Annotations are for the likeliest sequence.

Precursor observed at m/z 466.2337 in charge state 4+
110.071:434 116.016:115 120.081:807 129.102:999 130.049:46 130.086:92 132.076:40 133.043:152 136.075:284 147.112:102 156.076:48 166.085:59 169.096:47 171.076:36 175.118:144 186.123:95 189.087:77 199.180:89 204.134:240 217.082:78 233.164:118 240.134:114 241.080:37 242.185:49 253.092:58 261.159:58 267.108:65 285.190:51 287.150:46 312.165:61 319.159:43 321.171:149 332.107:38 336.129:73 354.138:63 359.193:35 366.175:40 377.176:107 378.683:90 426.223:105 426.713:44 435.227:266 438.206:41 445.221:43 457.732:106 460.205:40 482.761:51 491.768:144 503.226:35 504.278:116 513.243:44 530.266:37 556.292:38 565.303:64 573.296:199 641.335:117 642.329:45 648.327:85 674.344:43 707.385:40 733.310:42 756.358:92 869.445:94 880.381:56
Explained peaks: 147.112 (y1), 204.134 (y2), 319.159 (y3), 504.278 (y5), 641.335 (y6), 321.171 (y6++), 756.358 (y7), 378.683 (y7++), 869.445 (y8), 435.227 (y8++), 491.768 (y9++), 565.303 (y10++), 242.185 (b2), 573.296 (b5), 287.150 (b5++), 733.310 (b6), 880.381 (b7), 129.102 (y1-H2O), 130.086 (y1-NH3), 186.123 (y2-H2O), 312.165 (y6-H2O++), 426.223 (y8-H2O++), 426.713 (y8-NH3++), 482.761 (y9-H2O++), 556.292 (y10-H2O++), 189.087 (internal SE-CO), 217.082 (internal SE), 233.164 (internal FI-CO), 253.092 (internal DH), 261.159 (internal FI), 332.107 (internal SED), 366.175 (internal LDH), 438.206 (internal DHGK), 460.205 (internal KSED), 110.071 (imm(H)), 120.081 (imm(F)), 133.043 (imm(C(cam)))
Shortlist: {"LKSEDC[Carbamidomethyl]FILDHGKDGK": "very strong"}
Modified residues: carbamidomethylation on C6; Precursor error: +0.9 ppm; Explained intensity: 73%; Order not shown by the fragments: L1-K2, S3-D5, G12-K13

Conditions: Sample from Homo sapiens. Conditions of this sample: material: urine; clinical group: healthy; extract: protein fraction (ultrafiltration retentate, digested); fraction: fraction 7-9; method: LC-MS/MS, Q Exactive. MS2 fragmentation method: HCD.